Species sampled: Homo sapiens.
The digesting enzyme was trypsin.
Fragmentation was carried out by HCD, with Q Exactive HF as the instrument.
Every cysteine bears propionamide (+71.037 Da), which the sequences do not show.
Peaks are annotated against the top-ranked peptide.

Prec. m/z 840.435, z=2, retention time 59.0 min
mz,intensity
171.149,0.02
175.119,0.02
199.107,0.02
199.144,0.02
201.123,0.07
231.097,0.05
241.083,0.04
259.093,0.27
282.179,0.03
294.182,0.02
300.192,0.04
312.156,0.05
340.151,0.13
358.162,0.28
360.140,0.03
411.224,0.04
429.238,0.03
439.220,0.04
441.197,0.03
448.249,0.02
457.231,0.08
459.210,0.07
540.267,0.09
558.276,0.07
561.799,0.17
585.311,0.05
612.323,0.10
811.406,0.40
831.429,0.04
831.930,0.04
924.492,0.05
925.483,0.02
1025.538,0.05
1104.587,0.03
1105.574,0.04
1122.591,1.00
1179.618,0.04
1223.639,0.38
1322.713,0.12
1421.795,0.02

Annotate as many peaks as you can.
- 175.119: y1
- 448.249: y4
- 585.311: y5
- 811.406: y7
- 924.492: y8
- 1025.538: y9
- 1122.591: y10
- 561.799: y10++
- 1223.639: y11
- 612.323: y11++
- 1322.713: y12
- 259.093: b2
- 358.162: b3
- 457.231: b4
- 558.276: b5
- 1104.587: y10-H2O
- 1105.574: y10-NH3
- 241.083: b2-H2O
- 340.151: b3-H2O
- 439.220: b4-H2O
- 540.267: b5-H2O
- 231.097: a2
- 429.238: a4
- 831.429: prec-H2O++
- 171.149: internal-VV-CO
- 199.107: internal-TP
- 199.144: internal-VV
- 201.123: internal-VT
- 282.179: internal-VVT-H2O
- 300.192: internal-VVT
- 831.930: prec-H2O++ M+1

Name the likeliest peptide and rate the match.
1. EEVVTPTLPEHTATR: 0.99

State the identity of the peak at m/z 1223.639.
The identity of the m/z 1223.639 peak is y11: the last 11 residues (TPTLPEHTATR), charge 1+.

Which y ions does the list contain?
y1, y4, y5, y7, y8, y9, y10, y11 and y12.